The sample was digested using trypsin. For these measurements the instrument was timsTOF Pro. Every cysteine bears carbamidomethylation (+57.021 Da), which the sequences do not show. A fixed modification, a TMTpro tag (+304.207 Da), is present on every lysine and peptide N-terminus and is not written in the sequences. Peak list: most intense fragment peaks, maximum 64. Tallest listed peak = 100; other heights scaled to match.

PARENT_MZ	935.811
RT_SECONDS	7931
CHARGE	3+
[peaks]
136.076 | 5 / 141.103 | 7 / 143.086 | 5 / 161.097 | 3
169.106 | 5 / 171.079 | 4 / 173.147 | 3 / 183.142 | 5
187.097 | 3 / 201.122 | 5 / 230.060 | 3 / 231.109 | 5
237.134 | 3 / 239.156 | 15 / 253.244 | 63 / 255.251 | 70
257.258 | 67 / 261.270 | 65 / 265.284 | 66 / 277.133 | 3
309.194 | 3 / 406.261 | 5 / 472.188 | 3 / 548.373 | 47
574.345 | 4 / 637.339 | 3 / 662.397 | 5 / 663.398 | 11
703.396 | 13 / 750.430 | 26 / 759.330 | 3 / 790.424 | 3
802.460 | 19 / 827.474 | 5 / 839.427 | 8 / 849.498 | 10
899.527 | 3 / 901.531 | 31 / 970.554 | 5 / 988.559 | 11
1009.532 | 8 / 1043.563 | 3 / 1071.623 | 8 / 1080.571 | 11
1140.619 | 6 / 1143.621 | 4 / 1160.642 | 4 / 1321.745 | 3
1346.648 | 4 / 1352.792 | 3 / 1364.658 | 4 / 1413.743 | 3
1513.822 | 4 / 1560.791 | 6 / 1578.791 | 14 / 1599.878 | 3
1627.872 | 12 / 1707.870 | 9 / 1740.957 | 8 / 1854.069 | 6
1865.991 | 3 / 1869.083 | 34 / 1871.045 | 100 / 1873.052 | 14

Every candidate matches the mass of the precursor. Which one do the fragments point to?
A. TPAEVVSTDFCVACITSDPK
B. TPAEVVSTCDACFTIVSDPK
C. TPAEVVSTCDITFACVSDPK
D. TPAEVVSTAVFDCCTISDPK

C - TPAEVVSTCDITFACVSDPK. The matched b and y ions number 9 for A, 11 for B, 14 for C and 10 for D.

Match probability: 99%
Annotation: 406.261: b1, 548.373: y2, 574.345: b3, 663.398: y3, 703.396: b4, 750.430: y4, 802.460: b5, 849.498: y5, 901.531: b6, 970.554: b7-H2O, 988.559: b7, 1009.532: y6, 1080.571: y7, 1346.648: b10-H2O, 1364.658: b10, 1560.791: b12-H2O, 1578.791: b12, 1707.870: b13-H2O